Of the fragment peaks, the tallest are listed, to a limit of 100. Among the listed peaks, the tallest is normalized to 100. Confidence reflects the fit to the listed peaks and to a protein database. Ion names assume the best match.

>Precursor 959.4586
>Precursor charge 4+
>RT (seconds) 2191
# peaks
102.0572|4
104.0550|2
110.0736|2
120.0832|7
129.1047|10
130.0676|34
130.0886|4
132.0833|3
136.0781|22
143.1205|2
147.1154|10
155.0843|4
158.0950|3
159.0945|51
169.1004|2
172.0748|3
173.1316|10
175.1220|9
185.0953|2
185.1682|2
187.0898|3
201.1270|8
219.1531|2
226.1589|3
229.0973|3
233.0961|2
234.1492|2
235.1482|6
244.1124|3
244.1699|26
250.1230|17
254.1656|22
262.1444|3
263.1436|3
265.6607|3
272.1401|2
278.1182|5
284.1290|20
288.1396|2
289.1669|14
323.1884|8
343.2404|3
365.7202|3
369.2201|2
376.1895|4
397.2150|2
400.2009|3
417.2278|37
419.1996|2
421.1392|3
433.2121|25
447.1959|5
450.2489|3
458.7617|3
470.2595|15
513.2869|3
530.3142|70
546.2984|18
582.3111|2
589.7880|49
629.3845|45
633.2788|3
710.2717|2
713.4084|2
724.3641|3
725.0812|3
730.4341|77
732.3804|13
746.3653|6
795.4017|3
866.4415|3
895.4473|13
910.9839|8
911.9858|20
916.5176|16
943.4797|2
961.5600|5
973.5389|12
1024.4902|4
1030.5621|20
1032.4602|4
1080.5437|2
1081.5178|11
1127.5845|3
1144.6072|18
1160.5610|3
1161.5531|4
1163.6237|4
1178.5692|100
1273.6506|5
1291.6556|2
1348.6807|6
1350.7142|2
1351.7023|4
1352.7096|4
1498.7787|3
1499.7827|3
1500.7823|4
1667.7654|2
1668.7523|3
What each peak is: {"y1 +R": 175.12, "y2 +N": 289.17, "y3 +Q": 417.23, "y4 +I": 530.31, "y4^2": 265.66, "y5 +V": 629.38, "y6 +T": 730.43, "y6^2": 365.72, "y7 +W": 916.52, "y7^2": 458.76, "y8 +G": 973.54, "y9 +G": 1030.56, "y10 +N": 1144.61, "y11 +E": 1273.65, "y1-17": 158.10, "y2-17": 272.14, "y3-17": 400.20, "y4-17": 513.29, "y6-17": 713.41, "y7-17^2": 450.25, "y10-17": 1127.58, "int. NG": 172.07, "int. TV-28": 173.13, "int. TV": 201.13, "int. KP": 226.16, "int. NGG": 229.10, "int. VY-28": 235.15, "int. GW": 244.11, "int. VY": 263.14, "int. WT": 288.14, "int. YRVY": 582.31, "Imm-E": 102.06, "Imm-M": 104.06, "Imm-Y": 136.08, "Imm-W": 159.09}
First choice: MYLIQPDSSVKPYRVYC[Carbamidomethyl]DMNTENGGWTVIQNR
Certainty: 90%
Competing matches: none
Mods: carbamidomethylation on C17
Calculated mass: 3833.7964 Da
Protein: Fibrinogen beta chain (FGB, P02675)
Organism: Homo sapiens
Residues whose order the peaks leave open: M1-T21

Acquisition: Source organism: Homo sapiens. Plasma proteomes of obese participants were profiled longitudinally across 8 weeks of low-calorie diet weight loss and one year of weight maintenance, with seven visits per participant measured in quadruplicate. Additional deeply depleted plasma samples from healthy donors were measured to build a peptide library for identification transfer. Fragmentation: HCD.